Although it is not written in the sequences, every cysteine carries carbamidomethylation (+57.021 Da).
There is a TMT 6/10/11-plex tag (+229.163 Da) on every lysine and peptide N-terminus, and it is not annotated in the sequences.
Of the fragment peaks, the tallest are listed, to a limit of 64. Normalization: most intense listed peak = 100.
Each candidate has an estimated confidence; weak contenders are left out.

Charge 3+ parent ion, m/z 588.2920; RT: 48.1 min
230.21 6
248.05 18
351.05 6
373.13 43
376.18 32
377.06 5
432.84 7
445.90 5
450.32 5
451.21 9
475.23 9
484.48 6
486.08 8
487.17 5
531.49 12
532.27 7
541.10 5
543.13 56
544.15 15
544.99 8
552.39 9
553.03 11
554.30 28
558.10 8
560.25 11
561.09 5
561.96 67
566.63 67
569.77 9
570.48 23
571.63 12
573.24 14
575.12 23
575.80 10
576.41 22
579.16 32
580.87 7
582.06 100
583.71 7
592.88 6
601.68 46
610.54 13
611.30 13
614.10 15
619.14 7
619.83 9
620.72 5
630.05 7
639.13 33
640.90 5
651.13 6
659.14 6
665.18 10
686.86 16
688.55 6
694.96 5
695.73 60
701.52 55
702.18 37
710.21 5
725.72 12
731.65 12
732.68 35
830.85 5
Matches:
1) GYYYNGDSAGLPTR 0.99
Theoretical neutral mass: 1761.8525 Da | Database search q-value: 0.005 | From protein: Ubiquitin-like modifier-activating enzyme ATG7 (Atg7, Q9D906) | Species: Mus musculus | Order not fixed by the main ion series: G1-Y2, Y4-D7, P12-R14
What each peak is:
y7²⁺ 351.05
y3 373.13
b2 450.32
y4 486.08
b7²⁺ 531.49
y5 543.13
y5 isotope 544.15
b8²⁺ 575.12
y11²⁺ 575.80
b9-H2O²⁺ 601.68
b9²⁺ 610.54
y6 614.10
b10²⁺ 639.13
b11-H2O²⁺ 686.86
b11²⁺ 695.73
y7 701.52

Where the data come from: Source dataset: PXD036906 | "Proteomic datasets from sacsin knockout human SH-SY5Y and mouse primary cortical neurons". organism=Mus musculus. Protease used: trypsin. Fragmented using CID. Expect fragment mass errors of up to 0.5 m/z.